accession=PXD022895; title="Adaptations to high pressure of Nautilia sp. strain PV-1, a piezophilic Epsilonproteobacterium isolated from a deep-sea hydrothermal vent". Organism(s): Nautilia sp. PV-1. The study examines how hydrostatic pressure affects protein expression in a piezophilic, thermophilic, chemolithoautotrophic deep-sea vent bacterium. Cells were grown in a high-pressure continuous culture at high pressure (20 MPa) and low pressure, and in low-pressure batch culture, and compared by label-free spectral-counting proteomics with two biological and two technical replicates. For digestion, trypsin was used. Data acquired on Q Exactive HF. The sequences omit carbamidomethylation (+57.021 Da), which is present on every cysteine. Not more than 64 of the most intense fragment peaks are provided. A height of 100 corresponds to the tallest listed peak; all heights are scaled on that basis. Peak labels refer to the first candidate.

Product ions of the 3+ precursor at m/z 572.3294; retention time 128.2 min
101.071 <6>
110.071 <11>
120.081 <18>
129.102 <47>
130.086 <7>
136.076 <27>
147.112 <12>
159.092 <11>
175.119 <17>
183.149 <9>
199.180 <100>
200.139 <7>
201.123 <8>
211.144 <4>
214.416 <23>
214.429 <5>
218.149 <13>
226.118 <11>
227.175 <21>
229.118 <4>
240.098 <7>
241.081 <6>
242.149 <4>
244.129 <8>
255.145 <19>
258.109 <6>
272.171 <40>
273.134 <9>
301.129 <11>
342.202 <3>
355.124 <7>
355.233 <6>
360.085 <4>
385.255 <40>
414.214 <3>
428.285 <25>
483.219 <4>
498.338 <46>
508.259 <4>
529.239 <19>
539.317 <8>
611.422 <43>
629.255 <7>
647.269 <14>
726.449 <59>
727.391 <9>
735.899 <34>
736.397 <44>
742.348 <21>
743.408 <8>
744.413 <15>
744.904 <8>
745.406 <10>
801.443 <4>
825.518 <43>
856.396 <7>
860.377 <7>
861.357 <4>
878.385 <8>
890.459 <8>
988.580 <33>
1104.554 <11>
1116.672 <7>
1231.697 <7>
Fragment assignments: y1 at 175.119, y2 at 272.171, y3 at 385.255, y4 at 498.338, y5 at 611.422, y6 at 726.449, y7 at 825.518, y8 at 988.580, y9 at 1116.672, y10 at 1231.697, y12++ at 744.904, y13++ at 801.443, b2 at 227.175, b3 at 355.233, b6 at 727.391, b7 at 890.459, b9 at 1104.554, y2-NH3 at 255.145, y12-H2O++ at 735.899, y12-NH3++ at 736.397, a2 at 199.180, internal IP-CO at 183.149, internal DL-CO at 201.123, internal IP at 211.144, internal DL at 229.118, internal QE-H2O at 240.098, internal IQ at 242.149, internal DK at 244.129, internal QE at 258.109, internal DLI at 342.202, imm Q at 101.071, imm Y at 136.076, y12++ M+1 at 745.406
Potential peptides: {"LIQEDKYVDLIIPR": 0.99}
Modified residues: none
Molecular formula: C79H131N19O23
Monoisotopic mass: 1713.9665 Da
Precursor mass error: -0.1 ppm
Intensity explained: 66%
Backbone bonds with an ion: 13 of 13
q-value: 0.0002
From protein: Gamma-glutamyl phosphate reductase (proA, B9L9A2)